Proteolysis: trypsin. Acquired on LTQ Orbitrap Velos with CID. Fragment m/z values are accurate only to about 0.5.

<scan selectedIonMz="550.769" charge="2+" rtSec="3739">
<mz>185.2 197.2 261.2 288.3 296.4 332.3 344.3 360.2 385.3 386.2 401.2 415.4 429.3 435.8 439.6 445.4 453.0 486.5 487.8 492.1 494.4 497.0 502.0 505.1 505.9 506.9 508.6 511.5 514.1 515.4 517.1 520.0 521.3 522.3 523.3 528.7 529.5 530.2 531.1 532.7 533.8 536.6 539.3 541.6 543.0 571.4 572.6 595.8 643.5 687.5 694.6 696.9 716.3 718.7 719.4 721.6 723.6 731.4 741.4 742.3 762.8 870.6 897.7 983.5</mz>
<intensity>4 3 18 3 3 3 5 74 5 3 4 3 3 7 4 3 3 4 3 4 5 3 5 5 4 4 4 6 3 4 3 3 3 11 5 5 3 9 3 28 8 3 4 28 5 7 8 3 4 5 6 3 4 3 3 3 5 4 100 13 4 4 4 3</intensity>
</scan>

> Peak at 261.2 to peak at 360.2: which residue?
The gap comes to 99.0. The residue that fits is valine (V), residue mass 99.1.

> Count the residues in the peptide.
Length: 11 residues.

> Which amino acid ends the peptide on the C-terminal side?
Residue: valine (V).

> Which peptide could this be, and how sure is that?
{"M[+15.9949]LVPGGEGPEV": 0.99}

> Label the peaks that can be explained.
261.2: b2, 332.3: a3, 344.3: y3, 360.2: b3, 401.2: y4, 429.3: a4, 530.2: y5, 531.1: y5 isotope, 541.6: p-H2O++, 571.4: b6, 741.4: y8, 742.3: y8 isotope, 983.5: b10